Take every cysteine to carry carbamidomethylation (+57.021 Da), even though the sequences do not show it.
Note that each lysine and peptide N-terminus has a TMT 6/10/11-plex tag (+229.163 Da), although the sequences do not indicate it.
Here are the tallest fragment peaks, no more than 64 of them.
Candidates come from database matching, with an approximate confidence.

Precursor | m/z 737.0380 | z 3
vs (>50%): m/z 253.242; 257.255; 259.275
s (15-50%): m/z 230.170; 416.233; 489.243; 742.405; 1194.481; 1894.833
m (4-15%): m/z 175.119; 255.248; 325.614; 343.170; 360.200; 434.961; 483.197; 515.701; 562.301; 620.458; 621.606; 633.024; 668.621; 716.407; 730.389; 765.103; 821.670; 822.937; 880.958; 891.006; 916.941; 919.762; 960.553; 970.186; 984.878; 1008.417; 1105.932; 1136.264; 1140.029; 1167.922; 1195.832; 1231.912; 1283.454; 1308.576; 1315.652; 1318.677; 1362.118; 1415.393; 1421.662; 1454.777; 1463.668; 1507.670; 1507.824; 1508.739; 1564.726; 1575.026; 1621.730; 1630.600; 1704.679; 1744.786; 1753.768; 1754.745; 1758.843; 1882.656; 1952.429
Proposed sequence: ADEKIGECMLDEGQR
Estimated probability: 90%
Modified residues: only the fixed ones; Calculated monoisotopic mass: 2208.0920 Da; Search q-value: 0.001; Protein: Uncharacterized protein (MGAL_10B083169, A0A8B6CU91); Taxon: Mytilus galloprovincialis; Measured neutral mass: 2208.092 Da; Order taken from the database: A1-D2, E3-I5, G6-E7, C8-D11, G13-Q14
Matched peaks: y1 (175.119), cleaved tag (230.170), y3-NH3 (343.170), y3 (360.200), b2 (416.233), y4 (489.243), b12-NH3 2+ (916.941), y8 (1008.417), y10 (1194.481)

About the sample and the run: The sample analysed here came from Mytilus galloprovincialis. Sample details: run type: fraction series; material: gills; mixed conditions: control, solvent control (acetone) and TDCPP 10 µg/L at 7 and 28 days; extract: high pH reversed-phase peptide fraction; fraction: fraction 1. Digestion protease: trypsin. Mass spectrometer used: LTQ Orbitrap Elite.